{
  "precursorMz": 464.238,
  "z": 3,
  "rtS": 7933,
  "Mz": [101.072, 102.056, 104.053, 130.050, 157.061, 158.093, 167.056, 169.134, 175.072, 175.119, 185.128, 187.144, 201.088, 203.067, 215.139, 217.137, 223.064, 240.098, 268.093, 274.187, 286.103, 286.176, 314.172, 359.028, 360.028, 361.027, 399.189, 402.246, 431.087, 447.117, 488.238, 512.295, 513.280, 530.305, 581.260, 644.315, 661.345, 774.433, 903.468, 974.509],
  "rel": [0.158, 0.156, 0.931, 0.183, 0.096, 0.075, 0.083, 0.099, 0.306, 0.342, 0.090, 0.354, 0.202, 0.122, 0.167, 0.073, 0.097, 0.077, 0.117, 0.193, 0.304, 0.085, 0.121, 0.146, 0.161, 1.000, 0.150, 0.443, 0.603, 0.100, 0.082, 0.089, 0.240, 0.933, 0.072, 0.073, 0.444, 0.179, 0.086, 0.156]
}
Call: DSTIAELMQQVR
Confidence: 0.99
Modified residues: none; Elemental formula: C57H99N17O21S; Explained intensity: 69%; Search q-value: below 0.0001; Protein match: Ubiquitin-like domain-containing protein (LtaPh_2522800, A0A640KJV3); Residues: 116-127; Taxon: Leishmania tarentolae
Ion assignments: [(101.072, "imm(Q)"), (102.056, "imm(E)"), (104.053, "imm(M)"), (158.093, "y1-NH3"), (175.072, "a2"), (175.119, "y1"), (185.128, "int(IA)"), (187.144, "int(TI-CO)"), (201.088, "int(AE)"), (203.067, "b2"), (215.139, "int(TI)"), (274.187, "y2"), (286.103, "b3-H2O"), (286.176, "int(TIA)"), (314.172, "int(IAE)"), (399.189, "b4-H2O"), (402.246, "y3"), (488.238, "b5"), (512.295, "y4-H2O"), (513.280, "y4-NH3"), (530.305, "y4"), (644.315, "y5-NH3"), (661.345, "y5"), (774.433, "y6"), (903.468, "y7"), (974.509, "y8")]

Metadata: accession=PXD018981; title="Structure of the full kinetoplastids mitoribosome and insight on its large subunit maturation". Species in the dataset: Leishmania tarentolae and Trypanosoma cruzi cruzi. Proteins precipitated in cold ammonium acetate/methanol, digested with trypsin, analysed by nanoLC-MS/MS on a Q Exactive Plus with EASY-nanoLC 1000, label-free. Peptides were generated by digestion with trypsin.